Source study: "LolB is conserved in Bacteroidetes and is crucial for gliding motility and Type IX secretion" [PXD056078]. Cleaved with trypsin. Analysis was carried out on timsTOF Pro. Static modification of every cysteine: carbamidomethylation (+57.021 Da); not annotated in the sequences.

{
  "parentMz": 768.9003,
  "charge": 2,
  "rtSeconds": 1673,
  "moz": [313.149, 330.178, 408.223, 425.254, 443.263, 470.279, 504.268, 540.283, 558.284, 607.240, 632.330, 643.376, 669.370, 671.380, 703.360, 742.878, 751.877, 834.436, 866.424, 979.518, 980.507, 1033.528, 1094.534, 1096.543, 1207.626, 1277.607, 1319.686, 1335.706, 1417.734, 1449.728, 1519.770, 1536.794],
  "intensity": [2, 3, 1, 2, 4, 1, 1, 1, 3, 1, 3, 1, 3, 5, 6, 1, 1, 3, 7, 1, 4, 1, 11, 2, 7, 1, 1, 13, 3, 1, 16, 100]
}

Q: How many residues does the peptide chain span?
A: It has 13 residues.

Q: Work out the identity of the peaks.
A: 504.268 (y4); 632.330 (y5 +Q); 703.360 (y6 +A); 866.424 (y7 +Y); 979.518 (y8 +L); 1094.534 (y9 +D); 1207.626 (y10 +L); 1335.706 (y11 +K); 330.178 (b3 +SNK); 443.263 (b4 +L); 558.284 (b5 +D); 671.380 (b6 +L); 834.436 (b7 +Y); 1033.528 (b9 +AQ); 1277.607 (b11 +DE); 313.149 (b3-17); 425.254 (b4-18); 540.283 (b5-18); 643.376 (a6); 1536.794 (prec)

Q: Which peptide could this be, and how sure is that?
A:
#1 SNKLDLYAQDEIK (prob. 0.99)

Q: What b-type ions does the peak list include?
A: b3, b4, b5, b6, b7, b9 and b11.

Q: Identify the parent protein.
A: TonB-dependent transporter Oar-like beta-barrel domain-containing protein (Fjoh_3841, A5FD66), residues 580 to 592.

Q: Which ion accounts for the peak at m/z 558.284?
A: The ion b5 accounts for m/z 558.284: the first 5 residues (SNKLD), charge 1+.

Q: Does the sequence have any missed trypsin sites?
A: 1 left uncut: after K3.